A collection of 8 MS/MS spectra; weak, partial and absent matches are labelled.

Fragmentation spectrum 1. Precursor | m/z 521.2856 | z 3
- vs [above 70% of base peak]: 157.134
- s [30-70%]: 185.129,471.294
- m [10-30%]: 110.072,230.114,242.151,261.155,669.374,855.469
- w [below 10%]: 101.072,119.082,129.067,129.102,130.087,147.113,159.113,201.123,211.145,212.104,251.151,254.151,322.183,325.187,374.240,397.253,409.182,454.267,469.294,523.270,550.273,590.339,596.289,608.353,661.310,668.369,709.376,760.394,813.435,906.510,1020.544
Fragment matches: 147.11 -> y1 +K | 261.16 -> y2 +N | 374.24 -> y3 +L | 471.29 -> y4 +P | 608.35 -> y5 +H | 906.51 -> y9 | 185.13 -> b2 +AL | 242.15 -> b3 +G | 129.10 -> y1-H2O | 130.09 -> y1-NH3 | 454.27 -> y4-NH3 | 157.13 -> a2 | 129.07 -> internal GA | 211.15 -> internal PL | 212.10 -> internal TQ-H2O | 230.11 -> internal TQ | 251.15 -> internal LH | 325.19 -> internal PLN | 101.07 -> Q immonium | 110.07 -> H immonium
Candidate peptides:
1) ALGATQNGGALHPLNK [very high]
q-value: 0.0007
Protein: Phenylalanine--tRNA ligase alpha subunit (NCU05095, Q1K5N8)

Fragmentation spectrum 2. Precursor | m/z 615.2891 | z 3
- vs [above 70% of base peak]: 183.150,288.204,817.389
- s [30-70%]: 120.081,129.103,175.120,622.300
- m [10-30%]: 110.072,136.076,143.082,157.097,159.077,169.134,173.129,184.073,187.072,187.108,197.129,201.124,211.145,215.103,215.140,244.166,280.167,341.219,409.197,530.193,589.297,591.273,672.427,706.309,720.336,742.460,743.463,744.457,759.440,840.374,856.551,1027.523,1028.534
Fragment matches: 175.12 -> y1 +R | 622.30 -> y6 | 840.37 -> y8 +SM | 817.39 -> b8-NH3 | 120.08 -> F immonium
Candidate peptides:
1) FNTIGVSDGISMGTTGMR [low]

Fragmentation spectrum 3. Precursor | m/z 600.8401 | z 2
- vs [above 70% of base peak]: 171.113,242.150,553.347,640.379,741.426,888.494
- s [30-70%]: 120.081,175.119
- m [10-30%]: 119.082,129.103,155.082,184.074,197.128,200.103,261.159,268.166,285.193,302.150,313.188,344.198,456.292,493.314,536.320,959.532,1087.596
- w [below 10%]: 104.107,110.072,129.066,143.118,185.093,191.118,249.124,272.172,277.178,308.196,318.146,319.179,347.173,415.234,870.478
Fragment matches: 175.12 -> y1 +R | 456.29 -> y4 +PIA | 553.35 -> y5 +P | 640.38 -> y6 +S | 741.43 -> y7 +T | 888.49 -> y8 +F | 959.53 -> y9 +A | 1087.60 -> y11 +GA | 171.11 -> b2 +LG | 242.15 -> b3 +A | 313.19 -> b4 +A | 536.32 -> y5-NH3 | 870.48 -> y8-H2O | 143.12 -> a2 | 285.19 -> a4 | 129.07 -> internal GA | 185.09 -> internal SP | 200.10 -> internal GAA | 249.12 -> internal FT | 308.20 -> internal PPI | 347.17 -> internal GAAF | 120.08 -> F immonium
Candidate peptides:
1) LGAAFTSPPIAR [very high]
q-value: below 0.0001
Protein: histidinol-phosphate transaminase (NCU06360, Q7S9U6)

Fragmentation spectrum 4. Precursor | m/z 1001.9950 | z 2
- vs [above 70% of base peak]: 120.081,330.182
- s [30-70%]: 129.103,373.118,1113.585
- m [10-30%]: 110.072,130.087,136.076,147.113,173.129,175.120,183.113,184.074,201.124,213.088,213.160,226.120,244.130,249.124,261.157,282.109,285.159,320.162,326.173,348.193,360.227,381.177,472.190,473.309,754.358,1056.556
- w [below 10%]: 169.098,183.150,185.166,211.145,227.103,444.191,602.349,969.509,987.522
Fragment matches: 147.11 -> y1 +K | 261.16 -> y2 +N | 360.23 -> y3 +V | 473.31 -> y4 +I | 602.35 -> y5 +E | 1056.56 -> y9 | 1113.59 -> y10 +G | 201.12 -> b2 +VT | 348.19 -> b3 +F | 129.10 -> y1-H2O | 130.09 -> y1-NH3 | 244.13 -> y2-NH3 | 183.11 -> b2-H2O | 330.18 -> b3-H2O | 173.13 -> a2 | 169.10 -> internal AP | 185.17 -> internal IV-CO | 213.09 -> internal PD | 213.16 -> internal IV | 227.10 -> internal PE | 249.12 -> internal TF | 320.16 -> internal TFA | 326.17 -> internal PEV | 373.12 -> internal PDC[Carbamidomethyl] | 472.19 -> internal PDC[Carbamidomethyl]V | 120.08 -> F immonium
Candidate peptides:
1) VTFAPDC[Carbamidomethyl]VGPEVEEIVNK [very high]
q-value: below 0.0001
Protein: Phosphoglycerate kinase (pgk-1, P38667)

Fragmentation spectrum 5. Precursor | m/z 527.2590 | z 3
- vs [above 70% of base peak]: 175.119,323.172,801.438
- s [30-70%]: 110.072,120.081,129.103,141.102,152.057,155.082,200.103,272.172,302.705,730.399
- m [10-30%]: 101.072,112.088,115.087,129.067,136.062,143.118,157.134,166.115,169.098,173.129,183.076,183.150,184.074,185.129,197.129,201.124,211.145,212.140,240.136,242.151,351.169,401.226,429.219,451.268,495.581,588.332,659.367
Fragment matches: 175.12 -> y1 +R | 451.27 -> y3 +YI | 588.33 -> y4 +H | 659.37 -> y5 +A | 730.40 -> y6 +A | 801.44 -> y7 +A | 401.23 -> y7 2+ | 183.08 -> b2-H2O | 200.10 -> internal AGA | 242.15 -> internal GAI | 110.07 -> H immonium | 112.09 -> R-NH3 immonium
Candidate peptides:
1) EAS[Phospho]VAGAIAAAHYIR [high]
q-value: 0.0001
Protein: Fructose-bisphosphate aldolase (fba, P53444)

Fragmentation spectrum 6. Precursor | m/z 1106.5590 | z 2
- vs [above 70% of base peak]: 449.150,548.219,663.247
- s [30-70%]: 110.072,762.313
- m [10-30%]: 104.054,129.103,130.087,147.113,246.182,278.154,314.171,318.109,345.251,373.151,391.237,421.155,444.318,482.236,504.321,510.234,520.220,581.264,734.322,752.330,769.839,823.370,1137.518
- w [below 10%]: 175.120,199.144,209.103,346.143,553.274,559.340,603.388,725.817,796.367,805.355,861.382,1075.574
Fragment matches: 147.11 -> y1 +K | 278.15 -> y2 +M | 391.24 -> y3 +L | 504.32 -> y4 +L | 603.39 -> y5 +V | 1075.57 -> y11 | 510.23 -> b5 | 581.26 -> b6 +A | 752.33 -> b8 +GN | 823.37 -> b9 +A | 1137.52 -> b12 +SQV | 734.32 -> b16 2+ | 769.84 -> b17 2+ +A | 805.36 -> b18 2+ +A | 129.10 -> y1-H2O | 130.09 -> y1-NH3 | 725.82 -> b16-NH3 2+ | 796.37 -> b18-H2O 2+ | 482.24 -> a5 | 553.27 -> a6 | 104.05 -> M immonium | 110.07 -> H immonium
Candidate peptides:
1) DGSIHAGNASQVSDGAAAVLLMK [very high]
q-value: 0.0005
Protein: acetyl-CoA C-acyltransferase (NCU04796, Q7S6N9)

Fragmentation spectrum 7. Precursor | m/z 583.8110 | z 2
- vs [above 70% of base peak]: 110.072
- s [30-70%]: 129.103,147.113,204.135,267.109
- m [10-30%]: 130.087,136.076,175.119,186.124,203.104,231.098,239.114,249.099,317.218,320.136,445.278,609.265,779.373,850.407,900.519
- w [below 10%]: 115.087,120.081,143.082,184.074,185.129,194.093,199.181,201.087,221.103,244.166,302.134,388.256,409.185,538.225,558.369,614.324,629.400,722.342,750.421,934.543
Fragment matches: 147.11 -> y1 +K | 204.14 -> y2 +G | 317.22 -> y3 +L | 388.26 -> y4 +A | 445.28 -> y5 +G | 558.37 -> y6 +L | 629.40 -> y7 +A | 900.52 -> y10 +AAE | 267.11 -> b2 +HE | 409.19 -> b4 +AA | 538.23 -> b5 +E | 609.27 -> b6 +A | 722.34 -> b7 +L | 779.37 -> b8 +G | 850.41 -> b9 +A | 129.10 -> y1-H2O | 130.09 -> y1-NH3 | 186.12 -> y2-H2O | 249.10 -> b2-H2O | 320.14 -> b3-H2O | 239.11 -> a2 | 115.09 -> internal AA-CO | 143.08 -> internal AA | 185.13 -> internal AL | 201.09 -> internal EA | 110.07 -> H immonium
Candidate peptides:
1) HEAAEALGALGK [very high]
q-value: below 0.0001
Protein: Deoxyhypusine hydroxylase (lia1, Q7S891)

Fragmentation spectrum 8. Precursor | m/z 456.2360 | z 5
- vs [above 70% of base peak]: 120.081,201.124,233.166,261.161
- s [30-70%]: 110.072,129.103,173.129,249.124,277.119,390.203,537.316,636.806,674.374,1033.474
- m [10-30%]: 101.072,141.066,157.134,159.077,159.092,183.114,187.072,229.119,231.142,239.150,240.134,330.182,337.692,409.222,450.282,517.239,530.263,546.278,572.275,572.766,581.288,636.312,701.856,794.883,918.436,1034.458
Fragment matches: 450.28 -> y3 +FRK | 537.32 -> y4 +S | 674.37 -> y5 +H | 337.69 -> y5 2+ | 918.44 -> y7 +ED | 1033.47 -> y8 +D | 517.24 -> y8 2+ | 581.29 -> y9 2+ +K | 701.86 -> y11 2+ +LQ | 794.88 -> y13 2+ +AD | 530.26 -> y13 3+ | 261.16 -> b2 +IF | 390.20 -> b3 +E | 129.10 -> y1-H2O | 572.28 -> y9-H2O 2+ | 572.77 -> y9-NH3 2+ | 636.31 -> y10-H2O 2+ | 636.81 -> y10-NH3 2+ | 233.17 -> a2 | 159.08 -> internal AD-CO | 173.13 -> internal SL-CO | 183.11 -> internal SL-H2O | 187.07 -> internal AD | 201.12 -> internal SL | 229.12 -> internal EV | 249.12 -> internal FE-CO | 277.12 -> internal FE | 101.07 -> Q immonium | 110.07 -> H immonium | 120.08 -> F immonium
Candidate peptides:
1) IFEVSLADLQKDEDHSFRK [very high]
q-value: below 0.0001
Protein: Small ribosomal subunit protein eS1 (rps1, Q871N9)

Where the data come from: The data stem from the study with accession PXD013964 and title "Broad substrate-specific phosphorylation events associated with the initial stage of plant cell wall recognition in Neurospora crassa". The biological material was derived from Neurospora crassa. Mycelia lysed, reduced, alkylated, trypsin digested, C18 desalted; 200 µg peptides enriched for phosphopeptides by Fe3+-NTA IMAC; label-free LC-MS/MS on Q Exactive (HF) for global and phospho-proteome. Digestion enzyme: trypsin.